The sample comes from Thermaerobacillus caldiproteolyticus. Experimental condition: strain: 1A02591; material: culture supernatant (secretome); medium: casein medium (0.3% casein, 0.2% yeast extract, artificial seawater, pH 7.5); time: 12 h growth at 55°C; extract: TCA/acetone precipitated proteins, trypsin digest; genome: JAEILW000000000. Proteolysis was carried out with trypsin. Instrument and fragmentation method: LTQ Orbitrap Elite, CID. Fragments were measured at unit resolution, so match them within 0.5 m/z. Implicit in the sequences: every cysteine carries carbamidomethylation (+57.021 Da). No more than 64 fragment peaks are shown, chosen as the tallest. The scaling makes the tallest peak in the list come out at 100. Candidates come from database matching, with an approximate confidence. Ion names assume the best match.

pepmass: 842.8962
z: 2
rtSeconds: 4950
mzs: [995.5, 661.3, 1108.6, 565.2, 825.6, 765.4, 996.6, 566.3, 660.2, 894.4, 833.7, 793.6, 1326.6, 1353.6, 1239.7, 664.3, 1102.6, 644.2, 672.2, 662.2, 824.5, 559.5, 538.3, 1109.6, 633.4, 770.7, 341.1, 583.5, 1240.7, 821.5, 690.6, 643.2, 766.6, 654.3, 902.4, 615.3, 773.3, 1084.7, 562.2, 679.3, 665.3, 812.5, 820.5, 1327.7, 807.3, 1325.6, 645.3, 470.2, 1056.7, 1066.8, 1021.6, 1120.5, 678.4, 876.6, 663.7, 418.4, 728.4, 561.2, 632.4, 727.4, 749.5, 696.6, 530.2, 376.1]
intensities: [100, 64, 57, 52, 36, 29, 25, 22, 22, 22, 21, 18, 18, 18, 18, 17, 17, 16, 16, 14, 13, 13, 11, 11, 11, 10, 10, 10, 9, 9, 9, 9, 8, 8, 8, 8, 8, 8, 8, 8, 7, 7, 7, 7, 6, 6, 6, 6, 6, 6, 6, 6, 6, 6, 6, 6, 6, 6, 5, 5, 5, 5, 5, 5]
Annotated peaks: 565.2 -> y(4), 664.3 -> y(5), 765.4 -> y(6), 894.4 -> y(7), 995.5 -> y(8), 1108.6 -> y(9), 1239.7 -> y(10), 1326.6 -> y(11), 807.3 -> y(14)++, 1120.5 -> b(11), 341.1 -> b(4)-H2O, 672.2 -> b(7)-H2O, 773.3 -> b(8)-H2O, 902.4 -> b(9)-H2O, 833.7 -> precursor-H2O++, 566.3 -> y(4) 13C, 665.3 -> y(5) 13C, 996.6 -> y(8) 13C, 1109.6 -> y(9) 13C, 1240.7 -> y(10) 13C, 1327.7 -> y(11) 13C
Peptide call: AEGTSMITETVFENR (prob. 99%)
Modifications: none | Chemical formula: C70H113N19O27S | Precursor mass error: +0.3 ppm | Matched intensity: 50% | Bonds covered: 9 of 14 | Protein's organism: Thermaerobacillus caldiproteolyticus | Order taken from the database: E2-T4, F12-R15